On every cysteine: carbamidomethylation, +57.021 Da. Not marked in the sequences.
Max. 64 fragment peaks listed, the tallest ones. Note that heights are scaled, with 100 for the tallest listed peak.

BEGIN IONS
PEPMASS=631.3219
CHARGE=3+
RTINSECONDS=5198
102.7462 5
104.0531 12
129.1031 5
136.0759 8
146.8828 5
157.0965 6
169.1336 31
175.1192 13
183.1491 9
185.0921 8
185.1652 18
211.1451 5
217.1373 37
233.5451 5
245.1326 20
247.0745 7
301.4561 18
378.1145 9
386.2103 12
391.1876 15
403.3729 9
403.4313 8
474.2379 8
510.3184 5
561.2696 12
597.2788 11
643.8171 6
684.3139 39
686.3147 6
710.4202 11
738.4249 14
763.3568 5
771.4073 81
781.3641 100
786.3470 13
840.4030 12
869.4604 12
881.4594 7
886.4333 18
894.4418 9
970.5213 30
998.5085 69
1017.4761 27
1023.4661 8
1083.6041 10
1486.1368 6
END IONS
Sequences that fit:
1. VLSRPNAMELPSMYQR - 0.99
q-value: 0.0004
Precursor neutral mass: 1890.944 Da
Labelled peaks: 104.0531 immonium M; 136.0759 immonium Y; 157.0965 PS-CO internal; 175.1192 y(1); 183.1491 LP-CO internal; 185.0921 PS internal; 185.1652 a(2); 211.1451 LP internal; 391.1876 y(6)²⁺; 597.2788 y(4); 684.3139 y(5); 738.4249 b(7); 763.3568 y(6)-H2O; 781.3641 y(6); 840.4030 y(14)²⁺; 869.4604 b(8); 894.4418 y(7); 998.5085 b(9)

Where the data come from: Taxon: Sus scrofa domesticus. The digesting enzyme was trypsin. How were the spectra acquired? On Q Exactive HF, using HCD.